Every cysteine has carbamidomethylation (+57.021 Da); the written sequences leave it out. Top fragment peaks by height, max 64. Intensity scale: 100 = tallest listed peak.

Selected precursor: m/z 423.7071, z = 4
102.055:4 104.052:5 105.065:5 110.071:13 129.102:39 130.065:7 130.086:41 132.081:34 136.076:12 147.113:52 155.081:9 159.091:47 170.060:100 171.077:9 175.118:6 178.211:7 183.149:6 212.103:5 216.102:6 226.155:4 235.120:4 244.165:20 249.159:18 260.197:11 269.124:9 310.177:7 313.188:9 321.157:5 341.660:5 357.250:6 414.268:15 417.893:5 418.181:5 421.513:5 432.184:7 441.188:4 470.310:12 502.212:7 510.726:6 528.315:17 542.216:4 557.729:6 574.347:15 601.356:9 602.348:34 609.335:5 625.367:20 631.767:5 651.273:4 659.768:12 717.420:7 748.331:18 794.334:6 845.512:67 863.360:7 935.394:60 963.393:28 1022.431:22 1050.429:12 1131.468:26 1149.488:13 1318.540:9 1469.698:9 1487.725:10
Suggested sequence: WECNRPHSPNGPLK - very likely, 90%
Mods: only the fixed ones; Calculated mass: 1690.7998 Da; Precursor mass error: -0.3 ppm; Intensity explained: 36%; Bonds covered: 6 of 13; Stretches of unproven order: W1-S8
Marked peaks: 102.06 is immonium E, 110.07 is immonium H, 129.10 is y_1-H2O, 130.09 is y_1-NH3, 147.11 is y_1, 159.09 is immonium W, 260.20 is y_2, 269.12 is internal PNG, 313.19 is y_6++, 357.25 is y_3, 414.27 is y_4, 528.32 is y_5, 625.37 is y_6, 659.77 is b_11-NH3++, 963.39 is b_7-NH3, 1050.43 is b_8-NH3, 1318.54 is b_11-NH3, 1487.73 is y_13-H2O

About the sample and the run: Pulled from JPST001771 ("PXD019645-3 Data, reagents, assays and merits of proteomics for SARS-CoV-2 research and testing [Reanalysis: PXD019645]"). The sample: material: cells. Digestion protease: trypsin. MS/MS acquired on Orbitrap Fusion Lumos.